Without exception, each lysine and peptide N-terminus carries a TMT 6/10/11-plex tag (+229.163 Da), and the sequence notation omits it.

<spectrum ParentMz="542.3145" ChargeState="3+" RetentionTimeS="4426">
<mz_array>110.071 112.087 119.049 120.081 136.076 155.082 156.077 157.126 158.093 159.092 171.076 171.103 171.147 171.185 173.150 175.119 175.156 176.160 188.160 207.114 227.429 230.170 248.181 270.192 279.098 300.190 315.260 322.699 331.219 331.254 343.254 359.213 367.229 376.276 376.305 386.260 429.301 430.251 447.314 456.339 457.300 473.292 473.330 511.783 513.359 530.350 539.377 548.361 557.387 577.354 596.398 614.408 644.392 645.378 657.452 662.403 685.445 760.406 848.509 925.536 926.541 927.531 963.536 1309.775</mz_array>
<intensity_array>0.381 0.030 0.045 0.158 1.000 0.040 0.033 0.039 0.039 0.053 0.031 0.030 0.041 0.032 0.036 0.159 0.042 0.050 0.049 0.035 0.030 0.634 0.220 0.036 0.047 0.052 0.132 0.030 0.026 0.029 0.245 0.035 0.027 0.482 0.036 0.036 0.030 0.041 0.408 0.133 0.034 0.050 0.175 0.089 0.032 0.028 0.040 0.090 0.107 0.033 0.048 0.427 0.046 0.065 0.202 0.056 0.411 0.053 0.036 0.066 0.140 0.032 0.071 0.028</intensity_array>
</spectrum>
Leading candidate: LLTGAYDNTAK (0.99)
Formula: C67[13C]8H123N15[15N]2O22
Calculated mass: 1623.9238 Da
Precursor mass error: -1.3 ppm
Share of listed intensity explained: 65%
Bond coverage: 10 of 10
Protein: U4/U6 small nuclear ribonucleoprotein Prp4 (PRPF4, O43172)
Protein positions: 465-475
Specificity: one end was not made by the enzyme
Order not shown by the fragments: none
Interpreted peaks:
* 136.076 = immonium Y
* 230.170 = tag ion
* 376.276 = y(1)
* 614.408 = b(4)
* 685.445 = b(5)
* 447.314 = y(2)
* 343.254 = b(1)
* 657.452 = a(5)
* 456.339 = b(2)
* 315.260 = a(1)
* 557.387 = b(3)
* 548.361 = y(3)
* 963.536 = b(7)
* 645.378 = y(4)-NH3
* 662.403 = y(4)
* 760.406 = y(5)-NH3
* 596.398 = b(4)-H2O
* 279.098 = int. YD
* 644.392 = y(4)-H2O
* 539.377 = b(3)-H2O
* 848.509 = b(6)
* 429.301 = y(2)-H2O
* 322.699 = y(4)-H2O++
* 530.350 = y(3)-H2O

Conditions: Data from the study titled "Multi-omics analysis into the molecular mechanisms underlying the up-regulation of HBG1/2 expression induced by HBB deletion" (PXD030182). The sample under study is from Homo sapiens. Sample conditions: strain: HUDEP2; material: cells; mixed conditions: wild type and HBB knockout. The proteins were cleaved with trypsin. Fragmentation by HCD; spectra measured on LTQ Orbitrap.